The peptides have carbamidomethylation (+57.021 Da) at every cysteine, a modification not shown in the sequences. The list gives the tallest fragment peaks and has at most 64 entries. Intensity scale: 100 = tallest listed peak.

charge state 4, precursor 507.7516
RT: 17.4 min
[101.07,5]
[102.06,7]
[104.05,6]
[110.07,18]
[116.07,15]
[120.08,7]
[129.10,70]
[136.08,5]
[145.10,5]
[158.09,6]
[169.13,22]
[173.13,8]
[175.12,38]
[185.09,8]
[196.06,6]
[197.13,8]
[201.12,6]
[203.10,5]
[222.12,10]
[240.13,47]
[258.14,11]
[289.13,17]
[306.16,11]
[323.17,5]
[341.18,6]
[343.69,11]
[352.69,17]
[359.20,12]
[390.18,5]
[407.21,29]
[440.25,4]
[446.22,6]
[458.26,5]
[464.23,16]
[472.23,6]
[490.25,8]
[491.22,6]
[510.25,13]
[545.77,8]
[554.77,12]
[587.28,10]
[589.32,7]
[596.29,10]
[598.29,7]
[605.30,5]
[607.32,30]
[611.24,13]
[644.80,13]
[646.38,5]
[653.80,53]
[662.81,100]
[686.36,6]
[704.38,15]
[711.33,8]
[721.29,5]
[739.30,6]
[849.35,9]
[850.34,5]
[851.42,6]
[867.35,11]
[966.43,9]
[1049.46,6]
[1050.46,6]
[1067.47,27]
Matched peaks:
* 101.07 = Q immonium
* 102.06 = a1
* 104.05 = M immonium
* 110.07 = H immonium
* 158.09 = y1-NH3
* 169.13 = int(PV-CO)
* 173.13 = int(TV-CO)
* 175.12 = y1
* 185.09 = int(TT-H2O)
* 197.13 = int(PV)
* 201.12 = int(TV)
* 203.10 = int(TT)
* 240.13 = b2-H2O
* 258.14 = b2
* 289.13 = y2-NH3
* 306.16 = y2
* 341.18 = b3-H2O
* 343.69 = y6-H2O 2+
* 352.69 = y6 2+
* 390.18 = y3-NH3
* 407.21 = y3
* 440.25 = b4-H2O
* 458.26 = b4
* 490.25 = b9 2+
* 491.22 = y4-NH3
* 545.77 = b10-H2O 2+
* 554.77 = b10 2+
* 589.32 = y5-H2O
* 596.29 = b11-H2O 2+
* 605.30 = b11 2+
* 607.32 = y5
* 653.80 = b12-H2O 2+
* 662.81 = b12 2+
* 686.36 = y6-H2O
* 704.38 = y6
* 711.33 = b13 2+
Peptide matches: {"EKTVQQHAGETDPVTTMR": "firm, 99%"}
Modified residues: none
Chemical formula: C83H138N26O31S
Theoretical neutral mass: 2026.9742 Da
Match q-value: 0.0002
Protein match: Hydroxyacylglutathione hydrolase, mitochondrial (HAGH, Q16775)
Location: 277-294
Order not shown by the fragments: E1-K2, T3-V4, Q5-G9, V14-T15

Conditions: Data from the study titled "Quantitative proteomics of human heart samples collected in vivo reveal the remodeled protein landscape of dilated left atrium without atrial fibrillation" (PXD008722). Sample: Homo sapiens. The sample: material: right atrium biopsy; clinical group: mitral valve regurgitation; fraction: 5. Digestion enzyme: trypsin. Setup: Q Exactive, HCD.